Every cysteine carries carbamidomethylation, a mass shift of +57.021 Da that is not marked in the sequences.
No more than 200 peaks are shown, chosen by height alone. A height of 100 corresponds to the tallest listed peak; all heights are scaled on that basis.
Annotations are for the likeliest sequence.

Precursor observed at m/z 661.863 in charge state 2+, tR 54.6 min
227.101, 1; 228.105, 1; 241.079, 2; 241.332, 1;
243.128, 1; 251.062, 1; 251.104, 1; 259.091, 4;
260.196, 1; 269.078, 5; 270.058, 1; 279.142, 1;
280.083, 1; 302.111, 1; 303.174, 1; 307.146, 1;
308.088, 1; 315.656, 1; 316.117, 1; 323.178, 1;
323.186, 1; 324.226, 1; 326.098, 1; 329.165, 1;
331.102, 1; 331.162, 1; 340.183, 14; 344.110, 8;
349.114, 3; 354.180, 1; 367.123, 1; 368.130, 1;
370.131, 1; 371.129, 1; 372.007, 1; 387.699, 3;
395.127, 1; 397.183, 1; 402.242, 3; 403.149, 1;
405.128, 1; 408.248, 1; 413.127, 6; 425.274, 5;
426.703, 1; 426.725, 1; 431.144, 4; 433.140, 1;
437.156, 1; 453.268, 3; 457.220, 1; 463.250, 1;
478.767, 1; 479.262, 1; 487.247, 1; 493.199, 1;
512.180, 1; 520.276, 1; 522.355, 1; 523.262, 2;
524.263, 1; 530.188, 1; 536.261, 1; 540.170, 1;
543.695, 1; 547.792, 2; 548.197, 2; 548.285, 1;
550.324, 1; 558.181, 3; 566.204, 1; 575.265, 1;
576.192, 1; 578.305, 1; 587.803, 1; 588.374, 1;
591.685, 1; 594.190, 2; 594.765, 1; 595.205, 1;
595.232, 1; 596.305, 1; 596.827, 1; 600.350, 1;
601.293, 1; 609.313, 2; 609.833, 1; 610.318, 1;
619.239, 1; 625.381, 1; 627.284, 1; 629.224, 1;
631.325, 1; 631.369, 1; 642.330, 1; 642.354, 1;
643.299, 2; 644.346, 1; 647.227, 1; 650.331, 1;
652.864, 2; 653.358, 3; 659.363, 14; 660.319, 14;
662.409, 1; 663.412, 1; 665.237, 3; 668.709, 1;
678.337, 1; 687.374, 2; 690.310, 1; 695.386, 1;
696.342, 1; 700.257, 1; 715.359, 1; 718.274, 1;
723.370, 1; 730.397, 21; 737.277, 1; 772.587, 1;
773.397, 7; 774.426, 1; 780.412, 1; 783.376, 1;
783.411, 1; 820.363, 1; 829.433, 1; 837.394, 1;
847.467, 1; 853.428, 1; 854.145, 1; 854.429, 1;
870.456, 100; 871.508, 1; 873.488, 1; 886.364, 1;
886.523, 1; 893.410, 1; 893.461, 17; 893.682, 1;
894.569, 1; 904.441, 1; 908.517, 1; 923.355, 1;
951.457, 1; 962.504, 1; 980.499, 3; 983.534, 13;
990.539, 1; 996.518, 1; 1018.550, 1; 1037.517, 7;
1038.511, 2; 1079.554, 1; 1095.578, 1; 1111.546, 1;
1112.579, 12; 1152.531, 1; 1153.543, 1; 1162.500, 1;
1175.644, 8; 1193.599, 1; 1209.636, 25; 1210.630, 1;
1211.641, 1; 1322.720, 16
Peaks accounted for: 523.262 (y4), 773.397 (y6), 870.456 (y7), 983.534 (y8), 1112.579 (y9), 1209.636 (y10), 340.183 (b3), 453.268 (b4), 550.324 (b5), 643.299 (y5-17), 853.428 (y7-17), 426.725 (y7-18^2), 547.792 (y9-18^2), 548.285 (y9-17^2), 596.305 (y10-18^2), 425.274 (a4), 652.864 (precursor-18^2), 653.358 (precursor-17^2), 1322.720 (precursor), 227.101 (internal-PE), 324.226 (internal-IPI), 609.313 (internal-PIHNF), 696.342 (internal-PIHNFS), 610.318 (internal-PIHNF 13C), 1210.630 (y10 13C), 1211.641 (y10 13C2)
Suggested sequence: LPEIPIHNFSR (prob. 99%)
Matched intensity: 49%
Bonds covered: 6 of 10
Observed mass: 1321.711 Da

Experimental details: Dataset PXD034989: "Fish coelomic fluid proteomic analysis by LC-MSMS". The sample was digested using trypsin. Run on timsTOF Pro.